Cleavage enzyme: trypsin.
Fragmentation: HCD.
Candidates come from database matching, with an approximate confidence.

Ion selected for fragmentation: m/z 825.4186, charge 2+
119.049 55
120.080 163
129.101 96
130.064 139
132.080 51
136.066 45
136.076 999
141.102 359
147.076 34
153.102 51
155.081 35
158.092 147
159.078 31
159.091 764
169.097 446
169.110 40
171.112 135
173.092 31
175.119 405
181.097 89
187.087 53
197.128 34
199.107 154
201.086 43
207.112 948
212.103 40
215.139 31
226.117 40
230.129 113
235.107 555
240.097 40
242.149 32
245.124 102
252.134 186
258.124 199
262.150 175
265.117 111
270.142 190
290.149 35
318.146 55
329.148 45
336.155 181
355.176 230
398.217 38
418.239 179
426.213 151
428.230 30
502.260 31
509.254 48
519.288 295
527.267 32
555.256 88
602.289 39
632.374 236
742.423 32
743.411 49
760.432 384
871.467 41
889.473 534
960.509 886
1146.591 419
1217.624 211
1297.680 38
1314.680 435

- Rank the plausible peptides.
  1) AYTPAWAEQITGVSR [almost certain, 99%]

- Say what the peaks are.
  175.119 is y1 | 262.150 is y2 | 418.239 is y4 | 519.288 is y5 | 632.374 is y6 | 760.432 is y7 | 889.473 is y8 | 960.509 is y9 | 1146.591 is y10 | 1217.624 is y11 | 1314.680 is y12 | 235.107 is b2 | 336.155 is b3 | 158.092 is y1-NH3 | 245.124 is y2-NH3 | 502.260 is y5-NH3 | 742.423 is y7-H2O | 743.411 is y7-NH3 | 871.467 is y8-H2O | 318.146 is b3-H2O | 207.112 is a2 | 141.102 is int. PA-CO | 159.078 is int. TG | 169.097 is int. PA | 171.112 is int. TP-CO | 173.092 is int. AE-CO | 181.097 is int. TP-H2O | 197.128 is int. IT-H2O | 199.107 is int. TP | 201.086 is int. AE | 215.139 is int. IT | 230.129 is int. AW-CO | 242.149 is int. QI | 252.134 is int. TPA-H2O | 258.124 is int. AW | 265.117 is int. YT | 270.142 is int. TPA | 329.148 is int. AEQ | 355.176 is int. PAW | 426.213 is int. PAWA | 555.256 is int. PAWAE | 136.076 is imm(Y) | 159.091 is imm(W)